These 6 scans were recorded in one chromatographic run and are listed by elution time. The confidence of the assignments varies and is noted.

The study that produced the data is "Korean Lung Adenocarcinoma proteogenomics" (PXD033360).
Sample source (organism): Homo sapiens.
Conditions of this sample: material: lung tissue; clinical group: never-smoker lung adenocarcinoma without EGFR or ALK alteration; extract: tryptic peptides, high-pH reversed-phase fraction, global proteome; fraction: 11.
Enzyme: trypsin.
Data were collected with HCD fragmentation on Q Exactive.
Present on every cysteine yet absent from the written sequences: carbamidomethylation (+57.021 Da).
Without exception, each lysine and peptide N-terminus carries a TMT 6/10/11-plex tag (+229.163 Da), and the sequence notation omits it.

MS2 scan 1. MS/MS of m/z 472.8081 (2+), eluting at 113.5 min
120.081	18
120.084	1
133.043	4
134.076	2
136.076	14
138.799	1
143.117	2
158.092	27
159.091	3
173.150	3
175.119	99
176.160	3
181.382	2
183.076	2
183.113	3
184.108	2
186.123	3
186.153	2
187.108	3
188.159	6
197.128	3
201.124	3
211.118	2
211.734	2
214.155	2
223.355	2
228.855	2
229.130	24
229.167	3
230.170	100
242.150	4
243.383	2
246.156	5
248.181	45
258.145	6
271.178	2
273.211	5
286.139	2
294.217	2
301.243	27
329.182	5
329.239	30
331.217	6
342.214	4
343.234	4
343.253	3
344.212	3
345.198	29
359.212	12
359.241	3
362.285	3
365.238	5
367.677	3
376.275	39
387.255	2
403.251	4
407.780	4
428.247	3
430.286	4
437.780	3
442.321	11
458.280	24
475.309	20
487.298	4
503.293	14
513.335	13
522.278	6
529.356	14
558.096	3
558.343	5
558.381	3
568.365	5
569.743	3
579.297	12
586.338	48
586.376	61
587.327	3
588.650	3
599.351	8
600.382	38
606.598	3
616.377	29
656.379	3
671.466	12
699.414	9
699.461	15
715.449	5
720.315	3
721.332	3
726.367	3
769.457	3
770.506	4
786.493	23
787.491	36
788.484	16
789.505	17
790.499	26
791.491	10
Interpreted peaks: 175.12 [y1], 246.16 [y2], 359.24 [y3], 503.29 [y5], 616.38 [y6], 329.24 [b1], 442.32 [b2], 529.36 [b3], 586.38 [b4], 699.46 [b5], 158.09 [y1-NH3], 229.13 [y2-NH3], 342.21 [y3-NH3], 599.35 [y6-NH3], 568.37 [b4-H2O], 301.24 [a1], 558.38 [a4], 671.47 [a5], 242.15 [internal GIA], 258.15 [internal ISG], 329.18 [internal SGIA], 230.17 [intact tag]
Match: VISGIAR (low); VLSGLAR (low)

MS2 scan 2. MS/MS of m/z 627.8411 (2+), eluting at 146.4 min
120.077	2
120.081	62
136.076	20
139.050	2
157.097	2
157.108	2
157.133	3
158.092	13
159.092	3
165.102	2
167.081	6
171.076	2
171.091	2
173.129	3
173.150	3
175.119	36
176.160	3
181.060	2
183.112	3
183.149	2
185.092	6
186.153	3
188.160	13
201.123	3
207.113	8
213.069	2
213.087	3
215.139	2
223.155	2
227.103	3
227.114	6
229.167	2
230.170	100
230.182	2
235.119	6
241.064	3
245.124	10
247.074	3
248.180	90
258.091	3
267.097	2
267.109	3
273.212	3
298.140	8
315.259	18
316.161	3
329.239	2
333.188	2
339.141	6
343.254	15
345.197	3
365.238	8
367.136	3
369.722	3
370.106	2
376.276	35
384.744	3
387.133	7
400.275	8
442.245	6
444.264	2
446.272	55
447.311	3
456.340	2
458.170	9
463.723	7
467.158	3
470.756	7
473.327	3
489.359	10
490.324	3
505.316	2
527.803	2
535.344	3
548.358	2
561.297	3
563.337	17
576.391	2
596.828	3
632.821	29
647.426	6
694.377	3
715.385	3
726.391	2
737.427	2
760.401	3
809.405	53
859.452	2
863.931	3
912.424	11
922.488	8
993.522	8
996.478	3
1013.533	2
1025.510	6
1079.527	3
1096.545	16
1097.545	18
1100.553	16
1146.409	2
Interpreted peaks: 175.12 [y1], 333.19 [y3], 446.27 [y4], 561.30 [y5], 912.42 [y8], 343.25 [b1], 400.28 [b2], 563.34 [b3], 694.38 [b4], 809.41 [b5], 922.49 [b6], 993.52 [b7], 157.11 [y1-H2O], 158.09 [y1-NH3], 245.12 [y2-NH3], 316.16 [y3-NH3], 315.26 [a1], 535.34 [a3], 467.16 [internal GYMD], 136.08 [imm. Y], 230.17 [intact tag]
Match: LGYMDLASR (high)

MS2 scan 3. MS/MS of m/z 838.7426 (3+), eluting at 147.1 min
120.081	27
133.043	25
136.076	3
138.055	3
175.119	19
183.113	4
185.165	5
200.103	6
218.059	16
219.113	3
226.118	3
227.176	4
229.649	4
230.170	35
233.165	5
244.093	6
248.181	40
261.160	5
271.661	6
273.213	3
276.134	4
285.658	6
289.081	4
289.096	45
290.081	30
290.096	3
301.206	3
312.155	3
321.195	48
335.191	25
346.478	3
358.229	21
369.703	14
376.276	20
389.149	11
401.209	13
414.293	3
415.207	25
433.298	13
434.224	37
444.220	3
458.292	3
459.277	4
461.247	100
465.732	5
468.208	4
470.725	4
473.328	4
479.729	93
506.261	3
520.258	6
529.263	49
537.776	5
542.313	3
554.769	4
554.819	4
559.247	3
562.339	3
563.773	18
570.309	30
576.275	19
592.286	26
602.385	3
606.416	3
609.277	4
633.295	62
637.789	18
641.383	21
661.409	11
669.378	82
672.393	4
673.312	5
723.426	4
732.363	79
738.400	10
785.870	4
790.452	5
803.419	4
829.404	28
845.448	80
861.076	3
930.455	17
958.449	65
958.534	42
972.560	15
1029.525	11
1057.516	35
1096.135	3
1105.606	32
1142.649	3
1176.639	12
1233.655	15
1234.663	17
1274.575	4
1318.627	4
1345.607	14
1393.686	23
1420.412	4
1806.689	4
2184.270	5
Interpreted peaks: 175.12 [y1], 461.25 [y4], 576.28 [y5], 633.30 [y6], 732.36 [y7], 845.45 [y8], 958.53 [y9], 1105.61 [y10], 1176.64 [y11], 1233.66 [y12], 1393.69 [y13], 358.23 [b1], 444.22 [y4-NH3], 559.25 [y5-NH3], 570.31 [b3-CH4SO], 669.38 [b4-CH4SO], 829.40 [b5-CH4SO], 958.45 [b6-CH4SO], 1057.52 [b7-CH4SO], 1274.58 [b9-CH4SO], 1345.61 [b10-CH4SO], 244.09 [internal GDA], 276.13 [internal GAF], 289.10 [internal CGA], 389.15 [internal EVC], 120.08 [imm. F], 133.04 [imm. C(cam)], 230.17 [intact tag], 1234.66 [y12+i]
Match: QM(ox)EVCEVCGAFLIVGDAQSR (fairly high)

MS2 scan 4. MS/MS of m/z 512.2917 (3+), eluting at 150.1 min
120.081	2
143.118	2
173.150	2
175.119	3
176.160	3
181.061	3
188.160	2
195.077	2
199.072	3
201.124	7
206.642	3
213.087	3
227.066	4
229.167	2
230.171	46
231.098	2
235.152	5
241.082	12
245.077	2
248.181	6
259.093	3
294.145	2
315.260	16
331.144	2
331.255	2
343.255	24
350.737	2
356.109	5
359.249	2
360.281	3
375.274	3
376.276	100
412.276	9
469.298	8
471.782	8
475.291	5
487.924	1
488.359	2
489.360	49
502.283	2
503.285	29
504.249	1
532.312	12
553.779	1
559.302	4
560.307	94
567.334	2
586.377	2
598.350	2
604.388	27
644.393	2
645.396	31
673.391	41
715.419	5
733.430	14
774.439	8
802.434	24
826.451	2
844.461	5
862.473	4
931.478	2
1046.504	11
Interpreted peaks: 376.28 [y1], 489.36 [y2], 604.39 [y3], 733.43 [y4], 862.47 [y5], 343.26 [b1], 503.29 [b2], 560.31 [b3], 673.39 [b4], 802.43 [b5], 931.48 [b6], 1046.50 [b7], 359.25 [y1-NH3], 586.38 [y3-H2O], 715.42 [y4-H2O], 844.46 [y5-H2O], 315.26 [a1], 475.29 [a2], 532.31 [a3], 645.40 [a4], 774.44 [a5], 227.07 [internal ED-H2O], 231.10 [internal EE-CO], 241.08 [internal EE-H2O], 245.08 [internal ED], 259.09 [internal EE], 331.14 [internal CGL], 230.17 [intact tag]
Match: ICGLEEDLK (high)

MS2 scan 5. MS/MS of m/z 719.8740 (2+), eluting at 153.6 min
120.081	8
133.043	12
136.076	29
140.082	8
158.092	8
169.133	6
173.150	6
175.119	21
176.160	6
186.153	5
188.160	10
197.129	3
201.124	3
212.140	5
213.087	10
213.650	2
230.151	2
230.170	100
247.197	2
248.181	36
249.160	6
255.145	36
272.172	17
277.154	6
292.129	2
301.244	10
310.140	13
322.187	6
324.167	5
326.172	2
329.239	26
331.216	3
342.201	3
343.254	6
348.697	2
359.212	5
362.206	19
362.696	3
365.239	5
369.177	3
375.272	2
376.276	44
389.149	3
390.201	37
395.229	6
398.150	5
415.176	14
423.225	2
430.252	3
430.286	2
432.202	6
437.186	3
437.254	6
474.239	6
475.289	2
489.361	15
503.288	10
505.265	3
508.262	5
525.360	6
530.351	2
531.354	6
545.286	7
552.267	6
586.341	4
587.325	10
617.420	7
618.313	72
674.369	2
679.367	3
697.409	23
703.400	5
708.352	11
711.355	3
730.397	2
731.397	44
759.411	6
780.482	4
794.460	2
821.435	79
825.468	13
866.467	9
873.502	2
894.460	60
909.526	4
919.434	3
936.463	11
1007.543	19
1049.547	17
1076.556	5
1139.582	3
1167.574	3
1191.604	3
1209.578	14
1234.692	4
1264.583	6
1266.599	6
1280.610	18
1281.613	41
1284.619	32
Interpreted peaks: 175.12 [y1], 272.17 [y2], 432.20 [y3], 545.29 [y4], 708.35 [y5], 821.44 [y6], 936.46 [y7], 1049.55 [y8], 390.20 [b1], 503.29 [b2], 618.31 [b3], 731.40 [b4], 894.46 [b5], 1007.54 [b6], 1167.57 [b7], 158.09 [y1-NH3], 255.15 [y2-NH3], 415.18 [y3-NH3], 919.43 [y7-NH3], 362.21 [a1], 475.29 [a2], 703.40 [a4], 866.47 [a5], 1139.58 [a7], 711.36 [p-NH3(2+)], 249.16 [internal LY-CO], 277.15 [internal LY], 342.20 [internal LDL], 437.19 [internal YLC], 505.27 [internal LDLY], 133.04 [imm. C(cam)], 136.08 [imm. Y], 230.17 [intact tag]
Match: CLDLYLCPR (high)
Apparently also in the isolation window: VPVGDQPPDIEYQIK (3+), giving 376.28 [y1], 489.36 [y2], 525.36 [b3], 617.42 [y3], 697.41 [b5], 780.48 [y4], 825.47 [b6], 909.53 [y5], 1234.69 [y8]

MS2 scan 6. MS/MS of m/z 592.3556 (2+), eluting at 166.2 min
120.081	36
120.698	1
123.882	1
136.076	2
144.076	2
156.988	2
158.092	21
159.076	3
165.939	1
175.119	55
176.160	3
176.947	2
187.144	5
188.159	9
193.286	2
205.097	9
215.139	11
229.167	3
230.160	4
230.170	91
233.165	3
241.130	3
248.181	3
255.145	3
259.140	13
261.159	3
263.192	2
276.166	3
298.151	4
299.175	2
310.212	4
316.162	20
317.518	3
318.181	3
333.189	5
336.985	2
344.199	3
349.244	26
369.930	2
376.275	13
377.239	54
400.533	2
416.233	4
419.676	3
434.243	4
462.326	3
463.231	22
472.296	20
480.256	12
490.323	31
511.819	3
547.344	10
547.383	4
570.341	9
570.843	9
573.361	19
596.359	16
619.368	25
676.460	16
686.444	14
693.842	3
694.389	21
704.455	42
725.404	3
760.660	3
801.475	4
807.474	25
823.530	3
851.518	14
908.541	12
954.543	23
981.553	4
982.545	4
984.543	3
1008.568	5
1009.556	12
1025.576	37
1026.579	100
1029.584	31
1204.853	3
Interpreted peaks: 175.12 [y1], 276.17 [y2], 333.19 [y3], 480.26 [y4], 694.39 [y6], 807.47 [y7], 377.24 [b1], 490.32 [b2], 704.46 [b4], 851.52 [b5], 908.54 [b6], 158.09 [y1-NH3], 259.14 [y2-NH3], 316.16 [y3-NH3], 463.23 [y4-NH3], 573.36 [b3-H2O], 686.44 [b4-H2O], 349.24 [a1], 462.33 [a2], 676.46 [a4], 823.53 [a5], 159.08 [internal GT], 187.14 [internal IT-CO], 205.10 [internal FG], 215.14 [internal IT], 233.17 [internal IF-CO], 261.16 [internal IF], 318.18 [internal IFG], 120.08 [imm. F], 230.17 [intact tag]
Match: FITIFGTR (high)